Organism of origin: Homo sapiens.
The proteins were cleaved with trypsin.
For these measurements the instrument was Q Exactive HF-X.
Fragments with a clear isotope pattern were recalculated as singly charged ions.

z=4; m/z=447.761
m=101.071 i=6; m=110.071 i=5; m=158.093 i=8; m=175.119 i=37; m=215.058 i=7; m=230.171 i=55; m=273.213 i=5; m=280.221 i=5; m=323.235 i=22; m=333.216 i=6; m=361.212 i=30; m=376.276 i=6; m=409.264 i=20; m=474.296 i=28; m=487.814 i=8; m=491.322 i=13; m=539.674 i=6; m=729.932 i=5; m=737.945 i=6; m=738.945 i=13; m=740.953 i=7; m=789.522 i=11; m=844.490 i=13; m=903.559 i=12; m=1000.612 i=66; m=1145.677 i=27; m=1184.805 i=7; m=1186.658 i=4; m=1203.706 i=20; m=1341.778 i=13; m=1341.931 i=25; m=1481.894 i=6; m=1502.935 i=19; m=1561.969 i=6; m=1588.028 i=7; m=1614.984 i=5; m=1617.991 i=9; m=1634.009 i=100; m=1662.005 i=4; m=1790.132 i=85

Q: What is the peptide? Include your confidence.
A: [TMT6plex]-MLQADPNK[TMT6plex]VSAR, firm

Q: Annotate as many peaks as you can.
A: 101.071 [Imm-Q], 158.093 [y_1-NH3], 175.119 [y_1], 230.171 [intact tag], 333.216 [a_1], 361.212 [b_1], 474.296 [b_2], 789.522 [y_5], 903.559 [y_6], 1000.612 [y_7]

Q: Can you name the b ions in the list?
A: b1 and b2.

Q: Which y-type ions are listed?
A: y1, y5, y6 and y7.